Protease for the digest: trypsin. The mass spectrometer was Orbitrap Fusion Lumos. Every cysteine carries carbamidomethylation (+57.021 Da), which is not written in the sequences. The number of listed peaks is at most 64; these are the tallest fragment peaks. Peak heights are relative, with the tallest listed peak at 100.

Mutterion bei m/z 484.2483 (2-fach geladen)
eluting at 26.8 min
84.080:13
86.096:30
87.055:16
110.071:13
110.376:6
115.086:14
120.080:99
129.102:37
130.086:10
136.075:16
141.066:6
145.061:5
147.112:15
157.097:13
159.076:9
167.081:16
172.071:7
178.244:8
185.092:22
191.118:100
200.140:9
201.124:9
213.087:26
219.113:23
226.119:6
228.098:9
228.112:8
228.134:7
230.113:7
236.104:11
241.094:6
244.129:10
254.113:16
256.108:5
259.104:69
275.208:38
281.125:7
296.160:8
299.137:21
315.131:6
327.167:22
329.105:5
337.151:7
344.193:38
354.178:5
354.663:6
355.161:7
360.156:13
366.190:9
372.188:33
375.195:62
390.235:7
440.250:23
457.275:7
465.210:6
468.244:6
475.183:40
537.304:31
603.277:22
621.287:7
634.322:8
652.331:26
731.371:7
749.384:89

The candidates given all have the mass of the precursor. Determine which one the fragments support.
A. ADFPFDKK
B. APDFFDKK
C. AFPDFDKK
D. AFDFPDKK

AFPDFDKK, labeled C. Tally of matched b and y ions: 4 for A, 4 for B, 8 for C and 6 for D.

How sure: near certain, 99%
Peak assignments:
* 147.112 = y1+
* 275.208 = y2+
* 390.235 = y3+
* 537.304 = y4+
* 652.331 = y5+
* 749.384 = y6+
* 375.195 = y6++
* 219.113 = b2+
* 129.102 = y1-H2O+
* 130.086 = y1-NH3+
* 634.322 = y5-H2O+
* 731.371 = y6-H2O+
* 366.190 = y6-H2O++
* 191.118 = a2+
* 185.092 = internal PD-CO
* 213.087 = internal PD
* 244.129 = internal DK
* 360.156 = internal FPD
* 475.183 = internal PDFD
* 603.277 = internal PDFDK
* 84.080 = imm(K-NH3)
* 120.080 = imm(F)